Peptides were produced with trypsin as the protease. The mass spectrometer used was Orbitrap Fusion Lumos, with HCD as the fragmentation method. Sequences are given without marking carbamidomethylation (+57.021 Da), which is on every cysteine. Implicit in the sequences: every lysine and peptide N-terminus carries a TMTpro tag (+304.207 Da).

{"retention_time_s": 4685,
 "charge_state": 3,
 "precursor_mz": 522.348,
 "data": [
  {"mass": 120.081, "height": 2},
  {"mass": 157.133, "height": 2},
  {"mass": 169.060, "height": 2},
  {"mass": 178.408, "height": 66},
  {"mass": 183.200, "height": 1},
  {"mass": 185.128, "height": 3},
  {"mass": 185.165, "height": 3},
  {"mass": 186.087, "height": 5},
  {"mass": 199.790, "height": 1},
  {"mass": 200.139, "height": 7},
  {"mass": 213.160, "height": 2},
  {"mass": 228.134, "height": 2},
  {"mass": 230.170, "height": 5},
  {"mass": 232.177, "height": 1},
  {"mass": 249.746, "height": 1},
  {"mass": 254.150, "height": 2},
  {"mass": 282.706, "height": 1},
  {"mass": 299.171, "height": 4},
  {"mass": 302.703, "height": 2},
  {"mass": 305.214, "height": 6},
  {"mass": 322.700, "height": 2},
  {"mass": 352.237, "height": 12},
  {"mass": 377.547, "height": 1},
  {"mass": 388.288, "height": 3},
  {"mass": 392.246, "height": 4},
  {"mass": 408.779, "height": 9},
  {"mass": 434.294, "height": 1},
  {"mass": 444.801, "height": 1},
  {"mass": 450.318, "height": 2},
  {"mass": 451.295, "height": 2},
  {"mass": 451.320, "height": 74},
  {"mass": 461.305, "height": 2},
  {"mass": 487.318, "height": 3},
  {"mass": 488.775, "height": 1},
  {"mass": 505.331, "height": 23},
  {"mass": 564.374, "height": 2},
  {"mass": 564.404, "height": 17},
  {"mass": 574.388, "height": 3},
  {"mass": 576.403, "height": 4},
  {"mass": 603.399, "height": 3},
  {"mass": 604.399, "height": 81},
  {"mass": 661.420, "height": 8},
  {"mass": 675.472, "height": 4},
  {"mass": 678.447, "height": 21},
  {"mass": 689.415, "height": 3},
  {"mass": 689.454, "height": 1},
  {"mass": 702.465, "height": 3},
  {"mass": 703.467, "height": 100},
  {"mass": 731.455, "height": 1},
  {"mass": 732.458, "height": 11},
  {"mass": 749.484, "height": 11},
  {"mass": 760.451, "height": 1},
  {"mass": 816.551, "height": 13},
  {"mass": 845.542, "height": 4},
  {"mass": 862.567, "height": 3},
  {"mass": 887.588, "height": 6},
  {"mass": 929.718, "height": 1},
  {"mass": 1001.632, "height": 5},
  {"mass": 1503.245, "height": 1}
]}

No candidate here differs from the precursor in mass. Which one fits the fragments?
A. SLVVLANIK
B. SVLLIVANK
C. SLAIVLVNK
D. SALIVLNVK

A: SLVVLANIK. Ion types: b and y; matched: 13 for A, 3 for B, 4 for C and 3 for D.

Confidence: almost certain
Labelled peaks:
451.320: y1
564.404: y2
282.706: y2²⁺
678.447: y3
749.484: y4
862.567: y5
392.246: b1
505.331: b2
604.399: b3
703.467: b4
816.551: b5
887.588: b6
1001.632: b7
434.294: y1-NH3
661.420: y3-NH3
732.458: y4-NH3
845.542: y5-NH3
487.318: b2-H2O
576.403: a3
675.472: a4
157.133: internal LA-CO
185.128: internal LA
185.165: internal LV-CO
186.087: internal AN
200.139: internal NI-CO
213.160: internal LV
228.134: internal NI
299.171: internal LAN
305.214: cleaved tag